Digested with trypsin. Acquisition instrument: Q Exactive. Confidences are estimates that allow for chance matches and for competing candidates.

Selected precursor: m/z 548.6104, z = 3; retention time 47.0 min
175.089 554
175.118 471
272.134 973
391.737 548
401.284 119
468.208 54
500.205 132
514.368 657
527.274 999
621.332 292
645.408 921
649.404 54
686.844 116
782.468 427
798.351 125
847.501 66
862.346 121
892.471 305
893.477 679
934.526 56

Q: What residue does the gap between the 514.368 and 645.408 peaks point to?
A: Here the gap is 131.040, a match for methionine (M) with its residue mass of 131.040.

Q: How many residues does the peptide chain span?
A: The peptide is 13 residues long.

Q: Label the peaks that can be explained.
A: y1 (175.118); y3 (401.284); y4 (514.368); y5 (645.408); y6 (782.468); y6^2+ (391.737); y11^2+ (686.844); b2 (272.134); b7 (862.346); b8^2+ (500.205); b7-64 (798.351); precursor-64^3+ (527.274)

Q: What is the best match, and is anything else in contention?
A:
1. RDGWM[+15.9949]AEHMLILR: 0.99

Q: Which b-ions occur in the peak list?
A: b2, b7 and b8.

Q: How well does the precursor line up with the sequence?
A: The error is +1.3 ppm relative to the theoretical m/z of 548.6097.